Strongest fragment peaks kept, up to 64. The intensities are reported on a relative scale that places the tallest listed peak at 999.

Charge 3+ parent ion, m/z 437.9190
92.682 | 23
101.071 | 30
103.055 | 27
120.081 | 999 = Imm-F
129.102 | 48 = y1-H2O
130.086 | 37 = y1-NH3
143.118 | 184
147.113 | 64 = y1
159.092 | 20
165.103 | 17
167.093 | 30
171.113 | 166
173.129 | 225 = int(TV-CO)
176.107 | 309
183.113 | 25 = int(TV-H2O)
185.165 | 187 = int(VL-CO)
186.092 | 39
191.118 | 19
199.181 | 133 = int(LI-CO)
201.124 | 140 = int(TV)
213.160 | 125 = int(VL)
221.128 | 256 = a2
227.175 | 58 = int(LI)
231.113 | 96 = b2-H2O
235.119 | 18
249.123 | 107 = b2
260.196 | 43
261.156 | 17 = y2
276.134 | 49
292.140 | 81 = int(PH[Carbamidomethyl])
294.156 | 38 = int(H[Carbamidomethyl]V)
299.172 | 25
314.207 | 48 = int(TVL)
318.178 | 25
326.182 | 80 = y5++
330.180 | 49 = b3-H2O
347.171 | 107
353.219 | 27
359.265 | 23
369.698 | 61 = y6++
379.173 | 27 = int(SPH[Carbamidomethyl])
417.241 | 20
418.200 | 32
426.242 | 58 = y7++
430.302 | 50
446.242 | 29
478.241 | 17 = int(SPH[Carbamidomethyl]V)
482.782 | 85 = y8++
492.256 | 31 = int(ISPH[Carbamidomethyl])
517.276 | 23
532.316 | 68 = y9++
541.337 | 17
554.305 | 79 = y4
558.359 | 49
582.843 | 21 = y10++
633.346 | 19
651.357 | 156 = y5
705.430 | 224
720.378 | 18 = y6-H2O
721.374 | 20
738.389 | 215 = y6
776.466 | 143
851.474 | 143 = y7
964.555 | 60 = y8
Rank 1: FTVLISPH[Carbamidomethyl]VNK
Match confidence: weak
Close rivals: none
Precursor neutral mass: 1310.735 Da

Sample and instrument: Sample conditions: method: data-dependent acquisition. The sample was digested using trypsin. Method used for fragmentation: HCD.